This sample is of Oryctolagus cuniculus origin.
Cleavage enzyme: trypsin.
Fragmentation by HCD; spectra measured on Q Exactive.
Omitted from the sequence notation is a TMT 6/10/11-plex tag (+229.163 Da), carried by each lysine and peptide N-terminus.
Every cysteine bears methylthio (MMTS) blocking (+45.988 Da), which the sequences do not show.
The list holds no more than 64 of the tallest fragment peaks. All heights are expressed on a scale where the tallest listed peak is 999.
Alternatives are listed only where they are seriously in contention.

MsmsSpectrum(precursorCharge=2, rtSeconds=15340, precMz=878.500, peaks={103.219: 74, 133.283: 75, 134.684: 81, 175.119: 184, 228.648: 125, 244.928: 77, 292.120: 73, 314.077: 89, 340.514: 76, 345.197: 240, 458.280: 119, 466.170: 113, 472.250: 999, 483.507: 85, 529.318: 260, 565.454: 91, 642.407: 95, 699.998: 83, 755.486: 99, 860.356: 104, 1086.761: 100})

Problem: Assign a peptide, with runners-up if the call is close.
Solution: DLAILLGMLDPAER - 99%

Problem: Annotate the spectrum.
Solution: 175.119 [y1+] | 345.197 [b1+] | 458.280 [b2+] | 472.250 [y4+] | 529.318 [b3+] | 642.407 [b4+] | 755.486 [b5+]

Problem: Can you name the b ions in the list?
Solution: b1, b2, b3, b4 and b5.

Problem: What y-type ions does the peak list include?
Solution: y1 and y4.

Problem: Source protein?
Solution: Peroxiredoxin-6 (PRDX6, A0A5F9DUR5), residues 109 to 122.

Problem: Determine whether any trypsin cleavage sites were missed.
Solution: Zero missed sites.